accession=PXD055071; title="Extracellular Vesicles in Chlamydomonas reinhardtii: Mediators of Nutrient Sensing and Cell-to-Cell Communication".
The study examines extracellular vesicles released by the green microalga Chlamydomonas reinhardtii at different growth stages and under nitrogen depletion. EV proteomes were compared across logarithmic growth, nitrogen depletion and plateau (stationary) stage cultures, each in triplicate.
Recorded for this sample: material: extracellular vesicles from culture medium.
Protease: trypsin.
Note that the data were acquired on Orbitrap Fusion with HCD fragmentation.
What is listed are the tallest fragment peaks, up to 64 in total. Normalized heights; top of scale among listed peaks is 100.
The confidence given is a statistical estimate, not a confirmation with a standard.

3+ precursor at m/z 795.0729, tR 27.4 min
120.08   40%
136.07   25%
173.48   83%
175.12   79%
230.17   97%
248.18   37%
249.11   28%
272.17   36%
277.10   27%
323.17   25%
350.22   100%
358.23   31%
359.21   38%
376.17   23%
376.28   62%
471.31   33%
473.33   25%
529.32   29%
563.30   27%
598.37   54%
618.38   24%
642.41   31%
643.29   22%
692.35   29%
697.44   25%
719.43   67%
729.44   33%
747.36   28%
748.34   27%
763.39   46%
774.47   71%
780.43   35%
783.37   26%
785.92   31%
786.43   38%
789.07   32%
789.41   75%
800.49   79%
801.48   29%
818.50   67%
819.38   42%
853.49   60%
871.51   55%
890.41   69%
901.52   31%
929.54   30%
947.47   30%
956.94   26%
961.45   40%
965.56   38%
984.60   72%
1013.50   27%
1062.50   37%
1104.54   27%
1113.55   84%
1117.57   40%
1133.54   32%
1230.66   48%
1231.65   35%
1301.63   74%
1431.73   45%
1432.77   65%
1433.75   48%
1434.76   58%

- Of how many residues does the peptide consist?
  Peptide length = 19 residues.

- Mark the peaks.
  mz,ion
120.08,imm F
175.12,y1
230.17,intact tag
272.17,y2
350.22,y6^2+
358.23,b1
471.31,b2
618.38,b3
719.43,b4
783.37,y14^2+
789.07,prec-H2O^3+
789.41,prec-NH3^3+
800.49,b5-H2O
801.48,b5-NH3
818.50,b5
956.94,y17^2+
965.56,b6
1013.50,y18^2+

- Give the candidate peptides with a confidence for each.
  (+229.16)-QIFTVFGC(+57.02)SGNEDASIRPR [near certain]

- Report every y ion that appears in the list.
  y1, y2, y6, y14, y17 and y18.

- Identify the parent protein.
  Mur ligase central domain-containing protein (CHLRE_12g519900v5, A0A2K3D404), residues 603 to 621.

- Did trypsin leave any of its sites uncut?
  It has none.

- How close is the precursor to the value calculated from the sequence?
  A theoretical m/z of 795.0724 puts the error at +0.7 ppm.